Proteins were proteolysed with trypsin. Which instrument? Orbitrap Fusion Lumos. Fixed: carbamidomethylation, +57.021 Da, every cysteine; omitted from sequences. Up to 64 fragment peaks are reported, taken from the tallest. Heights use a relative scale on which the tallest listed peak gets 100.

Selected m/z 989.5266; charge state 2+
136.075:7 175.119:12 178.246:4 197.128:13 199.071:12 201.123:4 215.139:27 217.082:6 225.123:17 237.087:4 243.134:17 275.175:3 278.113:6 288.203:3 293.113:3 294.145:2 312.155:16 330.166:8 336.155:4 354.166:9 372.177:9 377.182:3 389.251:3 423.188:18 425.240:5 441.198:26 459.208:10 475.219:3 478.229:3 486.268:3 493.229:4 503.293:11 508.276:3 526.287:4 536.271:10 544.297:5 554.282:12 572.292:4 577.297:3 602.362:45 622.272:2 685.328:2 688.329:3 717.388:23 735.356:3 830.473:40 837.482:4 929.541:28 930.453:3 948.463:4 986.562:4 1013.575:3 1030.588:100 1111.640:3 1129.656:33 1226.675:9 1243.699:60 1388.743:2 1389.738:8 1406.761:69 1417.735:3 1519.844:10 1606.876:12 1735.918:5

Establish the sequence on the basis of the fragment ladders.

With m/z 989.5266 and charge 2+, the precursor has a neutral mass of 1977.039 Da.

y ions, from the C-terminus, starting at water plus a proton (19.018):
y1 175.119: +156.101 = R
y2 288.203: +113.084 = L/I
y3 389.251: +101.048 = T
y4 503.293: +114.042 = N
y5 602.362: +99.069 = V
y6 717.388: +115.026 = D
y7 830.473: +113.085 = L/I
y8 929.541: +99.068 = V
y9 1030.588: +101.047 = T
y10 1129.656: +99.068 = V
y11 1243.699: +114.043 = N
y12 1406.761: +163.062 = Y
y13 1519.844: +113.083 = L/I
y14 1606.876: +87.032 = S
y15 1735.918: +129.042 = E
End of the y ladder to MH+: 242.13 = possibly E + L/I, or K + N (order not shown)

b series, N-terminal end first, starting from the mass of a proton (1.007):
b2 243.134: +242.127 = possibly E + L/I, or K + N (order not shown)
b3 372.177: +129.043 = E
b4 459.208: +87.031 = S
b5 572.292: +113.084 = L/I
b6 735.356: +163.064 = Y
b8 948.463: +213.107 = possibly G + R, or N + V (order not shown)

Result: [242.127 Da]ESLYNVTVLDVNTLR, incomplete where a mass is shown. I and L are not distinguished.

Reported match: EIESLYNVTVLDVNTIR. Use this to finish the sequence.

EI weighs 242.127, for the gap of 242.127.
Peptide mass: 1977.042 Da (calculated).

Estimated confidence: 99%
What each peak is:
imm. Y 136.075
y1 175.119
internal ES-18 199.071
internal SL 201.123
a2 215.139
internal ES 217.082
b2-18 225.123
b2 243.134
internal YN 278.113
y2 288.203
internal IES-18 312.155
internal IES 330.166
b3-18 354.166
b3 372.177
internal YNV 377.182
y3 389.251
b4-18 441.198
b4 459.208
internal SLYN 478.229
y4-17 486.268
internal ESLY 493.229
y4 503.293
a5 544.297
b5-18 554.282
b5 572.292
y5 602.362
y6 717.388
b6 735.356
y7 830.473
y8 929.541
b8-18 930.453
b8 948.463
y9 1030.588
y10-18 1111.640
y10 1129.656
y11-17 1226.675
y11 1243.699
y12-18 1388.743
y12-17 1389.738
y12 1406.761
y13 1519.844
y14 1606.876
y15 1735.918